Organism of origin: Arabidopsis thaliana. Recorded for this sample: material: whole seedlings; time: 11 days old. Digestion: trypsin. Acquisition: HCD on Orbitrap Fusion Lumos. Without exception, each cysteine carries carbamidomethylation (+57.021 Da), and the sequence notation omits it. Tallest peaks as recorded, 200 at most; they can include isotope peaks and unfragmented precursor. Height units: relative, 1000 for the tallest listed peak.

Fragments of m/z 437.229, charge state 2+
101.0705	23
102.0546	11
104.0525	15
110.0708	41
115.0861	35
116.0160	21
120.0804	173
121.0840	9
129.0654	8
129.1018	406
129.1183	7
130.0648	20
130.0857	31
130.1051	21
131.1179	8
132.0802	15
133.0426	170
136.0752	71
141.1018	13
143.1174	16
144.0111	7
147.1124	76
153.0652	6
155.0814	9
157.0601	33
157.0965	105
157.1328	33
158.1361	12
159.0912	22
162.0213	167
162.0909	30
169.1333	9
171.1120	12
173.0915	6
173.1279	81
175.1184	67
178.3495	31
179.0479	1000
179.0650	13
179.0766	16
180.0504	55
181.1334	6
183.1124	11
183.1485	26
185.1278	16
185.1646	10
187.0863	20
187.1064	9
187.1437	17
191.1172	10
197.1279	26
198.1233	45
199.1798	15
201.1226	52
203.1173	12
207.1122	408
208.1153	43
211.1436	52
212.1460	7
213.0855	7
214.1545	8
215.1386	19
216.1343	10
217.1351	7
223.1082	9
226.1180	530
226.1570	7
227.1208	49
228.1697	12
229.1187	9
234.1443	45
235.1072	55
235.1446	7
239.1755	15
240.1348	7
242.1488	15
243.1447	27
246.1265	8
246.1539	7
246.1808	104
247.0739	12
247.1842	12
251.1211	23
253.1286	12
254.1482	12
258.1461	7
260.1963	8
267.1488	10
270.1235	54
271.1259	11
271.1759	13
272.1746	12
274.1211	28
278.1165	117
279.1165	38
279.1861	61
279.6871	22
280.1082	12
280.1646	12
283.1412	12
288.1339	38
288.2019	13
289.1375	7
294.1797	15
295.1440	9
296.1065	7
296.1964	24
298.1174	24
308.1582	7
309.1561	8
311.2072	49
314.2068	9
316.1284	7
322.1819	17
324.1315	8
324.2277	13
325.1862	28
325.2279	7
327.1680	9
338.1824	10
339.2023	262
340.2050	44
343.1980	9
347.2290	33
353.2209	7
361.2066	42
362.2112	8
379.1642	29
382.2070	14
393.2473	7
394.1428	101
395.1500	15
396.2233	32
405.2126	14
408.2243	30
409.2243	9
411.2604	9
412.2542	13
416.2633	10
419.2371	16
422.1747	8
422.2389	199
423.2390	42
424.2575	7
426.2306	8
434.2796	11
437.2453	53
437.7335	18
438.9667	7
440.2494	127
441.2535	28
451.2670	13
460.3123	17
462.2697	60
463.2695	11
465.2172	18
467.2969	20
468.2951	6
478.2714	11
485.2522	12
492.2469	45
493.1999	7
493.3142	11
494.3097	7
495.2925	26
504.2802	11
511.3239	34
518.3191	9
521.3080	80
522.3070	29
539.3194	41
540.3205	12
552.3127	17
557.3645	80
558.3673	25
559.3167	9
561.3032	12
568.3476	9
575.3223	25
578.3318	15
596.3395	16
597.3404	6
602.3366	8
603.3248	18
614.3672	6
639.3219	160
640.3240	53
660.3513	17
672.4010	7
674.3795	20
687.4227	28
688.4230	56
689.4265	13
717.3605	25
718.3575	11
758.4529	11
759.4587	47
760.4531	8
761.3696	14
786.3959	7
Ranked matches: {"GVPQITVC": "probable"}
PTMs: only the fixed ones | Theoretical neutral mass: 872.4426 Da | Bonds covered: 6 of 7
Assignments: {"101.0705": "immonium Q", "129.1018": "a2", "133.0426": "immonium C(cam)", "157.0965": "b2", "179.0479": "y1", "180.0504": "y1 iso1", "226.1570": "a3", "254.1482": "b3", "278.1165": "y2", "296.1964": "int(ITV-H2O)", "314.2068": "int(ITV)", "325.1862": "int(VPQ)", "339.2023": "int(PQI)", "340.2050": "int(PQI) iso1", "343.1980": "int(QIT)", "379.1642": "y3", "382.2070": "b4", "440.2494": "int(PQIT)", "441.2535": "int(PQIT) iso1", "467.2969": "a5", "492.2469": "y4", "495.2925": "b5", "539.3194": "int(PQITV)", "540.3205": "int(PQITV) iso1", "568.3476": "a6", "578.3318": "b6-H2O", "596.3395": "b6", "597.3404": "b6 iso1", "717.3605": "y6", "718.3575": "y6 iso1"}